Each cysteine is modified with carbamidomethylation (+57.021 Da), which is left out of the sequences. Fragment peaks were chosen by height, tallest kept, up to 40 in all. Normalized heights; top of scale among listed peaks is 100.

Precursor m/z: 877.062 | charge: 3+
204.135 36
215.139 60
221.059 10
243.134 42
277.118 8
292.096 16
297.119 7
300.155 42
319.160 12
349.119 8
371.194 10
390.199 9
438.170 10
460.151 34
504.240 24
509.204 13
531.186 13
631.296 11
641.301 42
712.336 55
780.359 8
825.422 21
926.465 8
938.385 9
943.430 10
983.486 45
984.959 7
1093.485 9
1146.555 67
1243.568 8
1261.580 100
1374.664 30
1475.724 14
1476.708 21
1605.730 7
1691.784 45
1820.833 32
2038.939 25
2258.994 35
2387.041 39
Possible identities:
1. IEGAGM[+31.9898]AFESETIDYGTIAHNADGK: very likely, 85%
Modifications: dioxidation on M6
Cleavages seen: 19 of 24
Source protein: DUF1573 domain-containing protein (Fjoh_1722, A5FJ62)
Residues: 36-60
Protein's organism: Flavobacterium johnsoniae
Measured neutral mass: 2628.164 Da
Fragment ions: 204.135: y2 +GK, 319.160: y3 +D, 390.199: y4 +A, 504.240: y5 +N, 641.301: y6 +H, 712.336: y7 +A, 825.422: y8 +I, 926.465: y9 +T, 983.486: y10 +G, 1146.555: y11 +Y, 1261.580: y12 +D, 631.296: y12^2+, 1374.664: y13 +I, 1475.724: y14 +T, 1691.784: y16 +SE, 1820.833: y17 +E, 2038.939: y19 +AF, 2258.994: y21 +GM[+31.9898], 2387.041: y23 +GA, 243.134: b2 +IE, 300.155: b3 +G, 371.194: b4 +A, 938.385: b9, 1243.568: y12-H2O, 215.139: a2, 221.059: int. GM[+31.9898], 277.118: int. FE, 292.096: int. AGM[+31.9898], 349.119: int. GAGM[+31.9898], 438.170: int. HNAD

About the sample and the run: The sample comes from Flavobacterium johnsoniae. Experimental condition: strain: CJ1827 (streptomycin-resistant derivative of ATCC 17061); material: cell lysate; medium: Casitone Yeast Extract (CYE); extract: anti-GFP co-immunoprecipitation after DSSO cross-linking. Digestion protease: trypsin. Spectra were acquired on Q Exactive Plus. Where isotope peaks gave a fragment's charge, it was converted to its singly charged m/z.